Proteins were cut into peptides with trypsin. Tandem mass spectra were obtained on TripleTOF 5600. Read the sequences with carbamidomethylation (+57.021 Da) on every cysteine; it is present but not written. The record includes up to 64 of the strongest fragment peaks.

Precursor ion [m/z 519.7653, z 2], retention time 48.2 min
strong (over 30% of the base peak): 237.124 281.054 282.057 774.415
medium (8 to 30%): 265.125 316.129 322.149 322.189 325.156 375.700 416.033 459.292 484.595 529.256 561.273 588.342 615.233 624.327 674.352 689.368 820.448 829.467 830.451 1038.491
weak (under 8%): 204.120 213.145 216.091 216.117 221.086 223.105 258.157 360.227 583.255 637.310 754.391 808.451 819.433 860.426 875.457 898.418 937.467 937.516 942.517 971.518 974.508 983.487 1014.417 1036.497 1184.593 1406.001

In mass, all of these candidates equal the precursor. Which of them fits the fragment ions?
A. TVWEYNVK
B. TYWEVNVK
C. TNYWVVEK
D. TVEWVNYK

Candidate B, TYWEVNVK. b and y ions matched: 2 for A, 5 for B, 1 for C and 1 for D.

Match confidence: almost certain
Fragment annotation:
237.124 a2
360.227 y3
459.292 y4
588.342 y5
774.415 y6
937.467 y7